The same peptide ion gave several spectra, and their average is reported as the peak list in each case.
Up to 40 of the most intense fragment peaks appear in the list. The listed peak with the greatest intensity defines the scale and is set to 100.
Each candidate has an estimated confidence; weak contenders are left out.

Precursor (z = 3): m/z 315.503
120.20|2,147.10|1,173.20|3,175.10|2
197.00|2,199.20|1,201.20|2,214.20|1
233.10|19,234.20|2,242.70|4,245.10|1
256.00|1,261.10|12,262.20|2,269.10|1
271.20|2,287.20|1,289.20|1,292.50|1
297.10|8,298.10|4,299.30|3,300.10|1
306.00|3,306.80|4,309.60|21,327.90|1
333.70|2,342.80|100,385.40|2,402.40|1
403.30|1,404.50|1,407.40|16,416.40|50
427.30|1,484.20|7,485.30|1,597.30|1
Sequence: LFSLGHDR
Confidence: very high, 99%
Next best: none close
Chemical formula: C42H65N13O12
Explained intensity: 80%
Cleavages seen: 3 of 7
From protein: General negative regulator of transcription subunit 1 (not1, P87112)
Residues: 642-649
Species: Schizosaccharomyces pombe
Order not fixed by the main ion series: S3-L4, G5-R8
Matched peaks:
- imm. F, 120.20
- a2, 233.10
- y4^2+, 242.70
- b2, 261.10
- precursor-18^3+, 309.60
- y6^2+, 342.80
- y7-18^2+, 407.40
- y7^2+, 416.40
- y4, 484.20
- y4 isotope, 485.30

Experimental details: The sample was taken from Schizosaccharomyces pombe. The technique used to fragment the peptides was CID. Fragment tolerance: 0.5 m/z.